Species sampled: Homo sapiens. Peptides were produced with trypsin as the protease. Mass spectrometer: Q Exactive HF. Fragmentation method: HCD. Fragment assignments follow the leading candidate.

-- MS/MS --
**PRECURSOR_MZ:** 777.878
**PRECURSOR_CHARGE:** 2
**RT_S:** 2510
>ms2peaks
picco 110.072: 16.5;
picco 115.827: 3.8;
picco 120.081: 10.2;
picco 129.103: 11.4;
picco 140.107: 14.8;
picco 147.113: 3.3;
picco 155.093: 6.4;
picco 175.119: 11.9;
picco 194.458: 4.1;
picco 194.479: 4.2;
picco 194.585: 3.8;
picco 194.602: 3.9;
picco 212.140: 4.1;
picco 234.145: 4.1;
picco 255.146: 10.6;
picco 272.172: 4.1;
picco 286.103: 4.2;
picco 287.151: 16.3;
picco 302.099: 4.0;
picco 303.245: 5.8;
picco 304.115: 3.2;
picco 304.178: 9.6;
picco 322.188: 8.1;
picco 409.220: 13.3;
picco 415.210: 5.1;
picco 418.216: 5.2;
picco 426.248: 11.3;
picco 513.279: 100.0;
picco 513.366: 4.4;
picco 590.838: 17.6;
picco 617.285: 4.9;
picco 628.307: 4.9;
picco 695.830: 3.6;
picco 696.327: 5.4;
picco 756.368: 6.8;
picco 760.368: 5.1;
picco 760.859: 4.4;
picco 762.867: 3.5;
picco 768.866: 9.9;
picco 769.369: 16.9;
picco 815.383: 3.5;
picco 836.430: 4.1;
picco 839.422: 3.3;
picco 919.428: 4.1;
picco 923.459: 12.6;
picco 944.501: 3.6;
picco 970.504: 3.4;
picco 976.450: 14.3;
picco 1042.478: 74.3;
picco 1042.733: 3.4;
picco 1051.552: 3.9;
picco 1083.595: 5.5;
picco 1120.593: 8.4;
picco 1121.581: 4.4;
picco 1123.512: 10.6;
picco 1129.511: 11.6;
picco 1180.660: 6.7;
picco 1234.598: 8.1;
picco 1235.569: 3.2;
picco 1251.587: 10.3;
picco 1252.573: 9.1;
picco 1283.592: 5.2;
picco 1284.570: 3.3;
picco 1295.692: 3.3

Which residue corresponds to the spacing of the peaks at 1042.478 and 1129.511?
Spacing 87.033 -> serine (S), residue mass 87.032.

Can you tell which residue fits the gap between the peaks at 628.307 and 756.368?
gap=128.061; residue=glutamine (Q); residue mass=128.059

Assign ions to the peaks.
F immonium 120.081, y1 175.119, y2-NH3 255.146, y2 272.172, b2-NH3 287.151, b2 304.178, y4-NH3 409.220, b3-NH3 415.210, y4 426.248, y5 513.279, y11-H2O++ 617.285, y6 628.307, y12-NH3++ 695.830, y12-NH3++ M+1 696.327, y7 756.368, precursor-H2O++ 768.866, precursor-NH3++ 769.369, y8 919.428, y9 976.450, b8 1042.478, y10 1123.512, b9 1129.511, y11 1251.587, b11 1283.592

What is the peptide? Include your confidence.
FRQFGYQDSPGPR
ID confidence: 99%

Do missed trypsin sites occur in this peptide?
Missed sites: 1, after R2.

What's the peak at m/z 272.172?
At m/z 272.172: y2, corresponding to the last 2 residues (PR), charge 1+.

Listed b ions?
b2, b8, b9 and b11.